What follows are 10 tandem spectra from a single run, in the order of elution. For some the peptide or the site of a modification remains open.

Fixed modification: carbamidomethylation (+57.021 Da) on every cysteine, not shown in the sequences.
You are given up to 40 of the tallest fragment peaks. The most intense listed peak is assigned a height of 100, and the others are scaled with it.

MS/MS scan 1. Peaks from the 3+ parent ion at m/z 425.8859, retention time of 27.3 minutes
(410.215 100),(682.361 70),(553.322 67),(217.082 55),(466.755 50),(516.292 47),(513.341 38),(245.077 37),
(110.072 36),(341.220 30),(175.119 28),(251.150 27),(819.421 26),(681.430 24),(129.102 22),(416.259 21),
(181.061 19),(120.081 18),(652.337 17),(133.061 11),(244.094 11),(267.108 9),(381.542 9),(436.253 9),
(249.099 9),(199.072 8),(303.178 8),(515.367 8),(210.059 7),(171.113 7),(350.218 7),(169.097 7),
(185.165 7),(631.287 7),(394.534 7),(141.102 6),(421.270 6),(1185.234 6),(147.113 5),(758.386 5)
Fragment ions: 175.119 (y1), 303.178 (y2), 416.259 (y3), 553.322 (y4), 682.361 (y5), 819.421 (y6), 410.215 (y6²⁺), 466.755 (y7²⁺), 516.292 (y8²⁺), 245.077 (b2), 217.082 (a2), 249.099 (int. HE-H2O), 251.150 (int. LH), 267.108 (int. HE), 350.218 (int. VLH), 110.072 (immonium H)
Plausible peptides:
* DQ(deam)VLHEHIQR (very strong)
Mods: deamidation on Q2
Theoretical neutral mass: 1274.6367 Da
Precursor mass error: -0.7 ppm
Stretches of unproven order: D1-Q2

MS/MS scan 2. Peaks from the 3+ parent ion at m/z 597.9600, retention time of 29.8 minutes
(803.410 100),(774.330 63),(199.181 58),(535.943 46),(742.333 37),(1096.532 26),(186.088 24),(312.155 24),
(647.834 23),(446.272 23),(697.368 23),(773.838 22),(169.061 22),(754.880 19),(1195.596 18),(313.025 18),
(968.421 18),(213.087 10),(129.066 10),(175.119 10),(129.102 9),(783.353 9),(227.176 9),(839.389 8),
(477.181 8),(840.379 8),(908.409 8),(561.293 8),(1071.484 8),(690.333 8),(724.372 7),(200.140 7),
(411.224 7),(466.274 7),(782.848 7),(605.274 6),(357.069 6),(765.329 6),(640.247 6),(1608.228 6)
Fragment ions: 175.119 (y1), 466.274 (y3), 839.389 (y6), 968.421 (y7), 1096.532 (y8), 1195.596 (y9), 647.834 (y10²⁺), 697.368 (y11²⁺), 754.880 (y12²⁺), 803.410 (y13²⁺), 535.943 (y13³⁺), 186.088 (b2), 169.061 (b2-NH3), 213.087 (int. PD), 312.155 (int. PDV), 411.224 (int. PDVV)
Plausible peptides:
* GQPDVVVKEDEEYKR selected as M+1 (strong)
Mods: none
Theoretical neutral mass: 1789.8846 Da
Stretches of unproven order: G1-Q2, D10-E12, Y13-K14

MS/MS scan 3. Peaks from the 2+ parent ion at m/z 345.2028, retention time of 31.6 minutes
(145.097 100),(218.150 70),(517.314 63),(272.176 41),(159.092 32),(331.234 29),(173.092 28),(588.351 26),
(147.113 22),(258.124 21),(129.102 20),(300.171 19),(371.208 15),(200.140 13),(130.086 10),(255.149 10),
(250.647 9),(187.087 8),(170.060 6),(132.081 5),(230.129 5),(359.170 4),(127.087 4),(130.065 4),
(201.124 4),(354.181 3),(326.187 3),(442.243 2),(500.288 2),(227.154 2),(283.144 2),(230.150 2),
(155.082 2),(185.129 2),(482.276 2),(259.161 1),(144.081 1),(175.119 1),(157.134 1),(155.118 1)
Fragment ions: 147.113 (y1), 218.150 (y2), 331.234 (y3), 517.314 (y4), 259.161 (y4²⁺), 588.351 (y5), 173.092 (b2), 359.170 (b3), 129.102 (y1-H2O), 130.086 (y1-NH3), 200.140 (y2-H2O), 201.124 (y2-NH3), 500.288 (y4-NH3), 250.647 (y4-NH3²⁺), 155.082 (b2-H2O), 145.097 (a2), 157.134 (int. IA-CO), 185.129 (int. IA), 230.129 (int. AW-CO), 258.124 (int. AW), 272.176 (int. WI-CO), 300.171 (int. WI), 371.208 (int. AWI), 442.243 (int. AWIA), 159.092 (immonium W)
Plausible peptides:
* TAWIAK (very strong)
Mods: none
Theoretical neutral mass: 688.3908 Da
Precursor mass error: +0.3 ppm
Stretches of unproven order: none

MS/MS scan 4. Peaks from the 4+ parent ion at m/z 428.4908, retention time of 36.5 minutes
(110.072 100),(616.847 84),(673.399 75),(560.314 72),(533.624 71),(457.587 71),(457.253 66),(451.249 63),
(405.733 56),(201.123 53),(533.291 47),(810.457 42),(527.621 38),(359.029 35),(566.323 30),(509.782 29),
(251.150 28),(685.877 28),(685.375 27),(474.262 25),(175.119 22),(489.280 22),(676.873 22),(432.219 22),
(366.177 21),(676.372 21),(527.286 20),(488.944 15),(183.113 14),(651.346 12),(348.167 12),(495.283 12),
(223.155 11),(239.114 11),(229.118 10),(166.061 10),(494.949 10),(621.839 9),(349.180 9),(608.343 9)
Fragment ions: 175.119 (y1), 432.219 (y3), 560.314 (y4), 673.399 (y5), 810.457 (y6), 405.733 (y6²⁺), 474.262 (y7²⁺), 509.782 (y8²⁺), 566.323 (y9²⁺), 616.847 (y10²⁺), 685.375 (y11²⁺), 457.253 (y11³⁺), 494.949 (y12³⁺), 533.291 (y13³⁺), 229.118 (b2), 451.249 (b8²⁺), 676.372 (y11-H2O²⁺), 201.123 (a2), 223.155 (int. IH-CO), 239.114 (int. HT), 251.150 (int. IH), 366.177 (int. DIH), 110.072 (immonium H), 457.587 (y11³⁺ 13C), 495.283 (y12³⁺ 13C), 533.624 (y13³⁺ 13C), 676.873 (y11-H2O²⁺ 13C), 685.877 (y11²⁺ 13C)
Plausible peptides:
* LDIHTLAHHLKQER (very strong)
Mods: none
Theoretical neutral mass: 1709.9325 Da
Precursor mass error: +0.9 ppm
Stretches of unproven order: Q12-E13

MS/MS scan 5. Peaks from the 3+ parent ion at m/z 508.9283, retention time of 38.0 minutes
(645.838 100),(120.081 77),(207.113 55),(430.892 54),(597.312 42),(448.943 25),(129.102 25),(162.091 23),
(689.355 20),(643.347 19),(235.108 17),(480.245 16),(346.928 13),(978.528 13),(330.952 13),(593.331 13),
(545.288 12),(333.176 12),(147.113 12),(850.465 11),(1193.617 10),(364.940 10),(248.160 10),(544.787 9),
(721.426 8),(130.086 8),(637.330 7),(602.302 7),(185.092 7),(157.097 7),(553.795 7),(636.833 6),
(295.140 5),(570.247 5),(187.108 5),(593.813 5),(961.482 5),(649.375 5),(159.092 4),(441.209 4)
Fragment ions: 147.113 (y1), 333.176 (y3), 480.245 (y4), 593.331 (y5), 721.426 (y6), 850.465 (y7), 978.528 (y8), 553.795 (y9²⁺), 1193.617 (y10), 597.312 (y10²⁺), 645.838 (y11²⁺), 430.892 (y11³⁺), 689.355 (y12²⁺), 235.108 (b2), 129.102 (y1-H2O), 130.086 (y1-NH3), 544.787 (y9-H2O²⁺), 545.288 (y9-NH3²⁺), 636.833 (y11-H2O²⁺), 637.330 (y11-NH3²⁺), 207.113 (a2), 157.097 (int. SP-CO), 185.092 (int. SP), 441.209 (int. PSQQ), 120.081 (immonium F)
Plausible peptides:
* FSPSQQEKLFGEK (very strong)
Mods: none
Theoretical neutral mass: 1523.7620 Da
Precursor mass error: +0.7 ppm
Stretches of unproven order: G11-E12

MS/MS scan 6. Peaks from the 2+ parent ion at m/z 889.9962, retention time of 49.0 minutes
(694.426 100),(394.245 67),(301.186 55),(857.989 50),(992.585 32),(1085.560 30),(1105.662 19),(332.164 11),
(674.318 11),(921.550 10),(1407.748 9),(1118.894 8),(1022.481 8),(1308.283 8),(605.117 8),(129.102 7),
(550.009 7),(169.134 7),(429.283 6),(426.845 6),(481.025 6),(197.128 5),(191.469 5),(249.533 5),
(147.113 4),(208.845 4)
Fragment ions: 147.113 (y1), 301.186 (y3), 429.283 (y4), 694.426 (y7), 921.550 (y9), 992.585 (y10), 1105.662 (y11), 332.164 (b3), 674.318 (b6), 1085.560 (b10), 129.102 (y1-H2O), 394.245 (int. PPAK)
Plausible peptides:
* M(ox)ALDNLLANLPPAKPGK (very strong)
Mods: oxidation on M1
Theoretical neutral mass: 1777.9760 Da
Precursor mass error: +1.0 ppm
Stretches of unproven order: M1-L3, D4-L6, N9-L10, P11-A13, P15-G16

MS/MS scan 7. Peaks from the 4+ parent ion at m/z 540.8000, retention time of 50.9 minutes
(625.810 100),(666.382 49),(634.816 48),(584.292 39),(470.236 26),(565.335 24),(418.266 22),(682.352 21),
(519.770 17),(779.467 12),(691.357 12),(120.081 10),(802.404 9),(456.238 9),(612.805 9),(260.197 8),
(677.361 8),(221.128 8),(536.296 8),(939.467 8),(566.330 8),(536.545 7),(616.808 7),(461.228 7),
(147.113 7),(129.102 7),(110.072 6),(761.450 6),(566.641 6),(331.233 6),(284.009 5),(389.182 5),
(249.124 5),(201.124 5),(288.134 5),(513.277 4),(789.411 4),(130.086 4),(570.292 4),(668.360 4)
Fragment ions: 147.113 (y1), 260.197 (y2), 331.233 (y3), 418.266 (y4), 565.335 (y5), 666.382 (y6), 779.467 (y7), 513.277 (b4), 802.404 (b7), 939.467 (b8), 470.236 (b8²⁺), 519.770 (b9²⁺), 584.292 (b10²⁺), 634.816 (b11²⁺), 691.357 (b12²⁺), 129.102 (y1-H2O), 130.086 (y1-NH3), 201.124 (y4-NH3²⁺), 761.450 (y7-H2O), 461.228 (b8-H2O²⁺), 625.810 (b11-H2O²⁺), 682.352 (b12-H2O²⁺), 789.411 (b14-H2O²⁺), 536.296 (prec-H2O⁴⁺), 536.545 (prec-NH3⁴⁺), 221.128 (int. TF-CO), 249.124 (int. TF), 110.072 (immonium H), 120.081 (immonium F)
Plausible peptides:
* RDLQTSTHVETLLTFSALK (very strong)
Mods: none
Theoretical neutral mass: 2159.1586 Da
Precursor mass error: +5.7 ppm
Stretches of unproven order: R1-Q4, T5-T7

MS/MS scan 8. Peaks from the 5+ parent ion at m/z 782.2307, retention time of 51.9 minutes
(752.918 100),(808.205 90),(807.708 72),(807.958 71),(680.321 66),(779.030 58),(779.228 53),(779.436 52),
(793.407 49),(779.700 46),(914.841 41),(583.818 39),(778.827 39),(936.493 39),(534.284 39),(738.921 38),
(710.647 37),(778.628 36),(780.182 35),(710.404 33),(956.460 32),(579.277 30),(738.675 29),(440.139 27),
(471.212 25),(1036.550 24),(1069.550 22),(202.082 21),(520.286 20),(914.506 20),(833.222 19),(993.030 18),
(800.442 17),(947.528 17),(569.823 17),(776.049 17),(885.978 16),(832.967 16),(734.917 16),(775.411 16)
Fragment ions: 579.277 (y5), 680.321 (y6), 793.407 (y7), 956.460 (y8), 1069.550 (y9), 914.506 (y23³⁺), 947.528 (y24³⁺), 534.284 (b9²⁺), 583.818 (b10²⁺), 778.628 (prec-H2O⁵⁺), 778.827 (prec-NH3⁵⁺), 779.030 (prec-NH3⁵⁺ 13C), 779.228 (prec-NH3⁵⁺ 13C2), 914.841 (y23³⁺ 13C)
Plausible peptides:
* KRDLQTSTHVETLLTFSALKRHFKLYLTSSTER (weak)

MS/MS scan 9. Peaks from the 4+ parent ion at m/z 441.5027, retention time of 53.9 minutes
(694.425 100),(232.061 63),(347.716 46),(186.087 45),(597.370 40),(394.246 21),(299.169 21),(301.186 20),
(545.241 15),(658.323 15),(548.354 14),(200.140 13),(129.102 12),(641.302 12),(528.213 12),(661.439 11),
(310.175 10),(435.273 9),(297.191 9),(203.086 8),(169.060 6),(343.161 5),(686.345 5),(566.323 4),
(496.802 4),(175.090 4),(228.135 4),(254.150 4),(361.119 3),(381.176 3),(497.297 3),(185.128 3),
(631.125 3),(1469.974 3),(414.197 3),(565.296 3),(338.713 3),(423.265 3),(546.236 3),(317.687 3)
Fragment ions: 301.186 (y3), 597.370 (y6), 694.425 (y7), 347.716 (y7²⁺), 496.802 (y10²⁺), 203.086 (b2), 545.241 (b5), 658.323 (b6), 129.102 (y1-H2O), 528.213 (b5-NH3), 641.302 (b6-NH3), 175.090 (a2), 185.128 (int. AL), 186.087 (int. AN), 200.140 (int. AK), 228.135 (int. NL), 297.191 (int. PAK), 343.161 (int. LDN), 394.246 (int. PPAK), 414.197 (int. ALDN)
Plausible peptides:
* MALDNLLANLPPAKPGK (strong)
Mods: none
Theoretical neutral mass: 1761.9811 Da
Precursor mass error: +0.3 ppm
Stretches of unproven order: M1-A2, L3-N5, A8-L10, P12-K14, P15-K17

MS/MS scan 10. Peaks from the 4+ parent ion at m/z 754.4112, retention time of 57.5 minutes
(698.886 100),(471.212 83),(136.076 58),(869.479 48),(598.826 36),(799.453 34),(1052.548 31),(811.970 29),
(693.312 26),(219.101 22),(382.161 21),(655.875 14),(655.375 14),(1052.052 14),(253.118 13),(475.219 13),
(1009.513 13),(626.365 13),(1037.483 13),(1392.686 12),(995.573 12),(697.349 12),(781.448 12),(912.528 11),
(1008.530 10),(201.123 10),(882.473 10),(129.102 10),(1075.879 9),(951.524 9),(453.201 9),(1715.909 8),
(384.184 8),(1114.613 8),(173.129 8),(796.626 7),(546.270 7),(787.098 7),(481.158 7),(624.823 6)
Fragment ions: 626.365 (y5), 882.473 (y7), 995.573 (y8), 598.826 (y10²⁺), 655.375 (y11²⁺), 698.886 (y12²⁺), 811.970 (y14²⁺), 869.479 (y15²⁺), 1008.530 (y17²⁺), 1052.052 (y18²⁺), 799.453 (b7), 912.528 (b8), 1114.613 (b10), 1392.686 (b12), 129.102 (y1-H2O), 781.448 (b7-H2O), 173.129 (int. SL-CO), 201.123 (int. SL), 481.158 (int. SDYD), 136.076 (immonium Y), 655.875 (y11²⁺ 13C), 1052.548 (y18²⁺ 13C)
Plausible peptides:
* LEKLDSLLSDYDILSLSNIQQHSVRK (strong)
Mods: none
Theoretical neutral mass: 3013.6084 Da
Precursor mass error: +2.4 ppm
Stretches of unproven order: L1-L7, S17-N18, H22-K26

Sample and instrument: Biological source: Homo sapiens. Proteins were proteolysed with trypsin. Peptides were fragmented with HCD.